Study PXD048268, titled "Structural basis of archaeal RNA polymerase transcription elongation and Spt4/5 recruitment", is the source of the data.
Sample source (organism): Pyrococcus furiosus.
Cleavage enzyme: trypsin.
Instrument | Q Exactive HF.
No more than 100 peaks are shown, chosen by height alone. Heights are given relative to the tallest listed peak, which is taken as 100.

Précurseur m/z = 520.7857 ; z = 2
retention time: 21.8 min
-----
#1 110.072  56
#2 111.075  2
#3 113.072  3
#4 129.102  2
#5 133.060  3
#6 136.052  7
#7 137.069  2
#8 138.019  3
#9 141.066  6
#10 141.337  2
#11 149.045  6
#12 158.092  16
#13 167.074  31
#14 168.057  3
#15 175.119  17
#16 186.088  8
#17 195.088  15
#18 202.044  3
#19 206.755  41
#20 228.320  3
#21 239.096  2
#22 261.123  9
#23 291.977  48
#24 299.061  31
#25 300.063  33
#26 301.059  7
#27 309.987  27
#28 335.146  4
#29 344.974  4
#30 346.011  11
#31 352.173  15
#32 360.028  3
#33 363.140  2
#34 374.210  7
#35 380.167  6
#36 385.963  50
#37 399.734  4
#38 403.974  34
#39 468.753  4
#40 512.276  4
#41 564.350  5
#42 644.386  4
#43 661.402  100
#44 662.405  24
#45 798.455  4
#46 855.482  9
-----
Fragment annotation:
* 661.402 = y(5)
* 110.072 = imm. H
* 662.405 = y(5) M+1
* 175.119 = y(1)
* 158.092 = a(2)
* 352.173 = a(4)
* 855.482 = y(7)
* 186.088 = b(2)
* 374.210 = int. PYL
* 380.167 = b(4)
* 564.350 = y(4)
* 512.276 = prec-NH3 2+
* 798.455 = y(6)
* 399.734 = y(6) 2+
* 363.140 = b(4)-NH3
* 111.075 = imm. H M+1
Proposed peptide: NAGHPYLLR [secure, 99%]
PTMs: none
Chemical formula: C47H73N15O12
Monoisotopic mass: 1039.5563 Da
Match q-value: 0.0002
Precursor neutral mass: 1039.557 Da
Order not shown by the fragments: N1-A2, Y6-L8